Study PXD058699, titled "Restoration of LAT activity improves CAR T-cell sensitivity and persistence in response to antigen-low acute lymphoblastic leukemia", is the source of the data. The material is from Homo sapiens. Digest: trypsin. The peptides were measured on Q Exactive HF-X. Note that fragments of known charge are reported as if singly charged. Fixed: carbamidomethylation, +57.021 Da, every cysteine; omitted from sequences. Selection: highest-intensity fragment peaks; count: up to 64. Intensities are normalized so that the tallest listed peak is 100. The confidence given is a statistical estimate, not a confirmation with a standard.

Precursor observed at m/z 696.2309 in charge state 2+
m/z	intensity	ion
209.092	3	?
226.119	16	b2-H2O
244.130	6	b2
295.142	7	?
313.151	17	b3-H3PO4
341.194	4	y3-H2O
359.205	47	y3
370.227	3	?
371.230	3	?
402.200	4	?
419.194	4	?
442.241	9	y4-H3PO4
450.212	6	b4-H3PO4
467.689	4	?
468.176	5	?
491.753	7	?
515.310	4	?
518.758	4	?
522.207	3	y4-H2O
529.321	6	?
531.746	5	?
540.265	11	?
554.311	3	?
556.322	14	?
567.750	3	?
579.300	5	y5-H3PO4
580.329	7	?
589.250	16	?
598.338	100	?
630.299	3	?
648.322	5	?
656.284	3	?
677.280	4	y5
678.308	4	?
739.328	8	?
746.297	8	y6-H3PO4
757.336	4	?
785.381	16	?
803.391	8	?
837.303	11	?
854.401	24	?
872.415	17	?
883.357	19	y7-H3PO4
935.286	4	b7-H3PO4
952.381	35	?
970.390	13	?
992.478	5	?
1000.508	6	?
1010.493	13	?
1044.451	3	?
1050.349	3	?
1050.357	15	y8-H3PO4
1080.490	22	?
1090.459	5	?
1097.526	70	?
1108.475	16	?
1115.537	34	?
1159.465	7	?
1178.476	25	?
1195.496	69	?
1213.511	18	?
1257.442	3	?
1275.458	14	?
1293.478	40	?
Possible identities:
1) DKS[Phospho]HS[Phospho]HT[Phospho]PSR (prob. 0.95)
Modified residues: phosphorylation on S3, phosphorylation on S5 and phosphorylation on T7; Molecular formula: C46H77N18O26P3; Calculated monoisotopic mass: 1390.4469 Da; Share of listed intensity explained: 18%; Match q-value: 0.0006; Protein match: Serine/arginine repetitive matrix protein 2 (SRRM2, Q9UQ35); Organism: Homo sapiens; Order not fixed by the main ion series: D1-K2, S3-S5, H6-T7, P8-R10